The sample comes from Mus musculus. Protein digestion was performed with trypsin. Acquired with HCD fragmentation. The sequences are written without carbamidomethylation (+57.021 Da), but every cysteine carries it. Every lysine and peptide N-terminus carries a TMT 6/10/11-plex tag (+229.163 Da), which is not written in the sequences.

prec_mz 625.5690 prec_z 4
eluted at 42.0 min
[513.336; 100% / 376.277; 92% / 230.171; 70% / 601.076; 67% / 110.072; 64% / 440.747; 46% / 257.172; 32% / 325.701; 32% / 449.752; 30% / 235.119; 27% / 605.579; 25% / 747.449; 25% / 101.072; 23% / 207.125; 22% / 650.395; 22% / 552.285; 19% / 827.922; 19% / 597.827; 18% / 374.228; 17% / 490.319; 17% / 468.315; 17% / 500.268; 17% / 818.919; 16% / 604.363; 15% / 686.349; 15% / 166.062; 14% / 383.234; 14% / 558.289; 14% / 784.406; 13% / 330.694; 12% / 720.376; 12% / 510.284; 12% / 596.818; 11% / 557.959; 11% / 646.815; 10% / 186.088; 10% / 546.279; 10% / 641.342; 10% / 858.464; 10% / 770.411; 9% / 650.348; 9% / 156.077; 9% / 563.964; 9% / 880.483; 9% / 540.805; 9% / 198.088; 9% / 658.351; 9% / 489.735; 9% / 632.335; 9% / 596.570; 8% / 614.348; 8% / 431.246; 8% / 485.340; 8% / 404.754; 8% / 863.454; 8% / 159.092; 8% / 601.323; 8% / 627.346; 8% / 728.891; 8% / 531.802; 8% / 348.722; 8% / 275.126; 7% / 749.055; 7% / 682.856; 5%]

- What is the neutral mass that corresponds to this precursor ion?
  2498.247 Da, calculated as (m/z − 1.00728) × 4.

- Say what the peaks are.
  376.277 -> y1 +K, 513.336 -> y2 +H, 257.172 -> y2++, 650.395 -> y3 +H, 325.701 -> y3++, 747.449 -> y4 +P, 374.228 -> y4++, 510.284 -> y7++ +GQS, 818.919 -> y13++, 485.340 -> b2 +VR, 348.722 -> b4++ +PN, 489.735 -> b6++ +S[Phospho]D, 546.279 -> b7++ +L, 646.815 -> b9++ +SN, 468.315 -> b2-NH3, 383.234 -> b5-H3PO4++, 880.483 -> b6-H3PO4, 440.747 -> b6-H3PO4++, 540.805 -> b8-H3PO4++, 597.827 -> b9-H3PO4++, 641.342 -> b10-H3PO4++, 720.376 -> b12-H3PO4++, 784.406 -> b13-H3PO4++, 827.922 -> b14-H3PO4++, 601.076 -> parent-H3PO4++++, 186.088 -> internal-GQ, 207.125 -> internal-PH-CO, 235.119 -> internal-PH, 275.126 -> internal-HH, 101.072 -> Q immonium, 110.072 -> H immonium, 230.171 -> intact tag, 601.323 -> parent-H3PO4++++ isotope

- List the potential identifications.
  * VRPNS[Phospho]DLSNSTGQSPHHK [high, 99%]

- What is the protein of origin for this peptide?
  MAP/microtubule affinity-regulating kinase 3 (Mark3, Q03141), residues 387 to 404.

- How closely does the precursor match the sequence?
  Compared with the calculated m/z (625.5681), the error amounts to +1.4 ppm.

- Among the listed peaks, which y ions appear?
  y1, y2, y3, y4, y7 and y13.

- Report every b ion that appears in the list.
  b2, b4, b6, b7 and b9.